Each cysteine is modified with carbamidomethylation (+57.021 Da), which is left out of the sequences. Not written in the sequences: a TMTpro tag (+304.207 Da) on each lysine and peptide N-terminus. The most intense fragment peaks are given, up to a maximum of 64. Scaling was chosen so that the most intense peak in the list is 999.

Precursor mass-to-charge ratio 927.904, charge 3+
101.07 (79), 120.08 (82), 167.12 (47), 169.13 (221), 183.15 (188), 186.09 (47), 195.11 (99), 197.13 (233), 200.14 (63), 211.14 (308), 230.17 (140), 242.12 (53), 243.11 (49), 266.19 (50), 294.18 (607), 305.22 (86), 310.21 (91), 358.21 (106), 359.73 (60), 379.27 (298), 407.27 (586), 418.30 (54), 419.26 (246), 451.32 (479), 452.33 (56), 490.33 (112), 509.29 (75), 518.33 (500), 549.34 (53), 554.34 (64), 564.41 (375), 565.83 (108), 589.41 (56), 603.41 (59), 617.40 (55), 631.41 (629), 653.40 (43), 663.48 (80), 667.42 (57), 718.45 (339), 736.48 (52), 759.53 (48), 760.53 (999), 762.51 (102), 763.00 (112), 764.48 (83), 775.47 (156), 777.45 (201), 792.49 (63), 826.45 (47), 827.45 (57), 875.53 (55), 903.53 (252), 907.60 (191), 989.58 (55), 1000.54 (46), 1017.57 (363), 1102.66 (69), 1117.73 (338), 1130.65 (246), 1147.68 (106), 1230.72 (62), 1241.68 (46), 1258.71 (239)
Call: NVLSGQNLQPPVIPLFPVIK, near certain
Chemical formula: C119[13C]14H219N27[15N]4O32
Intensity explained: 84%
Organism: Mus musculus
What each peak is: y1 = 451.32; y2 = 564.41; y3 = 663.48; y4 = 760.53; y5 = 907.60; y7 = 1117.73; y11^2 = 762.51; b1 = 419.26; b2 = 518.33; b3 = 631.41; b4 = 718.45; b5 = 775.47; b6 = 903.53; b7 = 1017.57; b8 = 1130.65; b9 = 1258.71; b7-NH3 = 1000.54; b9-NH3 = 1241.68; a2 = 490.33; a3 = 603.41; a6 = 875.53; a7 = 989.58; a8 = 1102.66; a9 = 1230.72; PP-CO internal = 167.12; PV-CO internal = 169.13; IP-CO internal = 183.15; GQ internal = 186.09; PP internal = 195.11; PV internal = 197.13; IP internal = 211.14; QN internal = 243.11; PPV internal = 294.18; PVI internal = 310.21; PLF internal = 358.21; PPVI internal = 407.27; PLFPV internal = 554.34; PPVIPL internal = 617.40; PVIPLF internal = 667.42; immonium Q = 101.07; immonium F = 120.08; intact tag = 305.22; y11^2 iso1 = 763.00

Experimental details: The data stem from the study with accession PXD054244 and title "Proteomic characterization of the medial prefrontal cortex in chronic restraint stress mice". Sample origin: Mus musculus. Sample details: material: medial prefrontal cortex. Digestion protease: trypsin. The mass spectrometer used for acquisition was Orbitrap Fusion Lumos.